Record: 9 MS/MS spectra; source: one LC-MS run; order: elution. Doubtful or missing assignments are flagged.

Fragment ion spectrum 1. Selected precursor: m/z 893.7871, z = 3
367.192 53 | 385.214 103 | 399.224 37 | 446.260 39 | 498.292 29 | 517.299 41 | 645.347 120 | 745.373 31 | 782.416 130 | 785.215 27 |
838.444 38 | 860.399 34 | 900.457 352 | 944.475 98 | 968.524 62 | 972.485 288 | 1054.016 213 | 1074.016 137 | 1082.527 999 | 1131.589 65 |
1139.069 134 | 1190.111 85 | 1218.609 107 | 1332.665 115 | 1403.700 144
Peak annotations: 446.260 y4 | 517.299 y5 | 782.416 y8 | 968.524 y10 | 1131.589 y11 | 1218.609 y12 | 1332.665 y13 | 1403.700 y14 | 900.457 y17++ | 972.485 y19++ | 1054.016 y20++ | 1082.527 y21++ | 1139.069 y22++ | 1074.016 y21-NH3++ | 385.214 b4-H2O | 498.292 b5-H2O
Assignment: VTTTIGYGSPNK[Carbamidomethyl]ANSYSVHGAALGEK (70%) or something else (30%)

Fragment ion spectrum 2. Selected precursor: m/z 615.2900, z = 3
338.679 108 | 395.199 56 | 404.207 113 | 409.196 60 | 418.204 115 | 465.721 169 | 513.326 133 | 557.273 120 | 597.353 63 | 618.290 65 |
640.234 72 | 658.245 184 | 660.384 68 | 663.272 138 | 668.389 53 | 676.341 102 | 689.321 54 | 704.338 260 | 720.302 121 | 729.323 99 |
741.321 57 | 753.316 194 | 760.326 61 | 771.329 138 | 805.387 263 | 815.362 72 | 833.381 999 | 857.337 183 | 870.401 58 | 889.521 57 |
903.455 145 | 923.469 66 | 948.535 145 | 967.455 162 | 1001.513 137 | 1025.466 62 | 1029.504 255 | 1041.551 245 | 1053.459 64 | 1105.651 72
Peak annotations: no assignments
Assignment: not identified

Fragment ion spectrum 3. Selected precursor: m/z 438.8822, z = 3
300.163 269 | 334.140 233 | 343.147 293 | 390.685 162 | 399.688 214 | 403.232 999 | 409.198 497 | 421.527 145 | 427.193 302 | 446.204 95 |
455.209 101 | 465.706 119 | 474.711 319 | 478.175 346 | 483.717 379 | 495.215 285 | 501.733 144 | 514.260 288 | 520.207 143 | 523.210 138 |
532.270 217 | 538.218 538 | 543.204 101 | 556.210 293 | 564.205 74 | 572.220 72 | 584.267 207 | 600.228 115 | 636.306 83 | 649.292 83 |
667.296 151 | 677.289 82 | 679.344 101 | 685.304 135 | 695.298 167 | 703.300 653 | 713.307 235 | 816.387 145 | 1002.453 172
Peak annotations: 403.232 y3 | 532.270 y4 | 679.344 y5 | 1002.453 y8 | 501.733 y8++ | 523.210 b5 | 636.306 b6 | 514.260 y4-H2O | 495.215 a5 | 543.204 internal-E[Cation:Al]IFE
Assignment: AQLGEIFELDR and an aluminium ion in place of three protons (+23.958 Da), position not fixed by the fragments (90%)
Source protein: Photosystem II CP47 reaction center protein (psbB, P56777)

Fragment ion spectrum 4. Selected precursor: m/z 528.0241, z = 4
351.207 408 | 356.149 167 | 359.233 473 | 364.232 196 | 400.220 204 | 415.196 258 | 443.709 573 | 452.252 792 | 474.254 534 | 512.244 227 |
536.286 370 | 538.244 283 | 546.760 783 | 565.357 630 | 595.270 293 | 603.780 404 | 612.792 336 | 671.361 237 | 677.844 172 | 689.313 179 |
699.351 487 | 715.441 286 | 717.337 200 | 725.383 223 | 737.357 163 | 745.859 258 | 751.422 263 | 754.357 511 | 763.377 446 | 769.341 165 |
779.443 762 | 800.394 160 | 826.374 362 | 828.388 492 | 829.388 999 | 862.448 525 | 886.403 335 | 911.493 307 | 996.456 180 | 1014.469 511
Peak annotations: 829.388 y7 | 415.196 y7++ | 886.403 y8 | 443.709 y8++ | 1014.469 y9 | 677.844 y12++ | 763.377 y14++ | 400.220 b4 | 996.456 y9-H2O | 612.792 y11-NH3++ | 754.357 y14-H2O++
Assignment: ALTNAIGNLNLQGPYADALR with an aluminium ion in place of three protons (+23.958 Da); the site is not settled (40%) or something else (60%)

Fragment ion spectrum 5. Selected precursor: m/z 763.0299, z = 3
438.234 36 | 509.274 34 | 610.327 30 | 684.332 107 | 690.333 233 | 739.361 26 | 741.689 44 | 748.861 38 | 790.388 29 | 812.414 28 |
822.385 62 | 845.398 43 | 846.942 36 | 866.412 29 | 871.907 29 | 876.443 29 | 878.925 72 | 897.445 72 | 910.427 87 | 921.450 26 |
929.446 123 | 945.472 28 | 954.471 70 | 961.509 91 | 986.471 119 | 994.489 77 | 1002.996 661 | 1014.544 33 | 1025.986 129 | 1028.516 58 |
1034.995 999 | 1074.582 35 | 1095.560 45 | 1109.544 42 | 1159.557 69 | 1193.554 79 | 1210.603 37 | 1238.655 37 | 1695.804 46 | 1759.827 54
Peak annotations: 438.234 y4 | 509.274 y5 | 610.327 y6 | 739.361 y7 | 910.427 y9 | 1193.554 y12 | 748.861 y14++
Assignment: AMPNIMMFRPADGNETAGAYK via the M+2 peak (90%)
Molecular formula: C98H153N27O30S3; Bonds covered: 7 of 20

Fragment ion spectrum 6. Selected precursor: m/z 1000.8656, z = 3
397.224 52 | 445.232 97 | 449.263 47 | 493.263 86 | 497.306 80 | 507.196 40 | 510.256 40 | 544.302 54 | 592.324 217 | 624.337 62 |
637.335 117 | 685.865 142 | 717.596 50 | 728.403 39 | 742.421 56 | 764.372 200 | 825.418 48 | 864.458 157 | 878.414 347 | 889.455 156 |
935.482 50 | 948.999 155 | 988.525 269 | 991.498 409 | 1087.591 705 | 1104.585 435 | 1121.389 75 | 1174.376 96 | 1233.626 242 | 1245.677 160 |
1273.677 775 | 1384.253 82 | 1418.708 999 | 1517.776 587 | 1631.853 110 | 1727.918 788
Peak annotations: 592.324 y6 | 764.372 y8 | 878.414 y9 | 991.498 y10 | 1104.585 y11 | 1233.626 y12 | 1418.708 y14 | 1517.776 y15 | 1727.918 y17 | 864.458 y17++ | 889.455 b9 | 445.232 b9++ | 988.525 b10 | 1087.591 b11 | 544.302 b11++ | 1273.677 b12 | 637.335 b12++ | 685.865 b13++ | 948.999 b18++ | 1245.677 b24-H2O++ | 397.224 internal-WPI | 624.337 internal-PIVGQE
Assignment: PTHIGPSAQVVWPIVGQEILNGDVGGGFR (90%)
Molecular formula: C136H210N38O39; Bonds covered: 13 of 28

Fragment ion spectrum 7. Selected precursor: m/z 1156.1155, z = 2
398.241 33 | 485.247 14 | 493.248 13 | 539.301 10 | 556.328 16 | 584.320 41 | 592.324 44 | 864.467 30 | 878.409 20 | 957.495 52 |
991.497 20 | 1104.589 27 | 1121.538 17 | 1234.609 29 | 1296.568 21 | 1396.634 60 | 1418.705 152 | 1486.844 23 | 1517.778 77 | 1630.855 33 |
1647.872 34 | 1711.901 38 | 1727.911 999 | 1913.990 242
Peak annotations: 493.248 y5 | 592.324 y6 | 878.409 y9 | 991.497 y10 | 1104.589 y11 | 1418.705 y14 | 1517.778 y15 | 1630.855 y16 | 1727.911 y17 | 864.467 y17++ | 1913.990 y18 | 957.495 y18++ | 398.241 b4 | 584.320 b5 | 556.328 a5
Assignment: AQVVWPIVGQEILNGDVGGGFR (90%)
Molecular formula: C105H163N29O30; Bonds covered: 10 of 21

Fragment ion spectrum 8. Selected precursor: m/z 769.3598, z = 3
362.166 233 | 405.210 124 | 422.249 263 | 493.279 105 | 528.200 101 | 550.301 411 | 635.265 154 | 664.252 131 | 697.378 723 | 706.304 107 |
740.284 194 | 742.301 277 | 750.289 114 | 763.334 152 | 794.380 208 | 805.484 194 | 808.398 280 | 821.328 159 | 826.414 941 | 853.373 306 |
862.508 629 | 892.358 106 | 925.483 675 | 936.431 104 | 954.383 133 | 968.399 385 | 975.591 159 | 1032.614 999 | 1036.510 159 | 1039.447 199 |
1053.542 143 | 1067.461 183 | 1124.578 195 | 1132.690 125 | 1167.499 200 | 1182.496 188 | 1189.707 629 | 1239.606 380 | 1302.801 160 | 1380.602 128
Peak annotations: 493.279 y4 | 550.301 y5 | 826.414 y7 | 925.483 y8 | 1053.542 y9 | 1124.578 y10 | 1239.606 y11 | 742.301 b7 | 954.383 b9 | 1067.461 b10 | 1182.496 b11 | 808.398 y7-H2O | 1036.510 y9-NH3
Assignment: DVFAGIDPDLDAQVEFGAFQK and an aluminium ion in place of three protons (+23.958 Da), position not fixed by the fragments (90%)
Source protein: Photosystem II CP47 reaction center protein (psbB, P56777)

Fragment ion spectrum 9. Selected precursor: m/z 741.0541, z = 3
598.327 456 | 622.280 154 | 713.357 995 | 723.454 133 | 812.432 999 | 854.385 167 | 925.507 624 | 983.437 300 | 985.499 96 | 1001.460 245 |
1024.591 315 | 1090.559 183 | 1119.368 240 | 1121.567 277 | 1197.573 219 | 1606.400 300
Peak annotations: 598.327 y6 | 713.357 y7 | 812.432 y8 | 925.507 y9 | 1024.591 y10 | 854.385 b7 | 1001.460 b8 | 1197.573 b10 | 983.437 b8-H2O
Assignment: MPTFFETFPVVLVDGD[Dehydrated]GIVR (35%) or something else (65%)

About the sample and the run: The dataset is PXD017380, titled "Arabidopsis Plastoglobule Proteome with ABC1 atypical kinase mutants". Sample organism: Arabidopsis thaliana. Sample details: strain: Col-0; time: 2.5 weeks growth; medium: soil, 16 hour photoperiod. The proteins underwent trypsin digestion. Mass spectrometer: Q Exactive.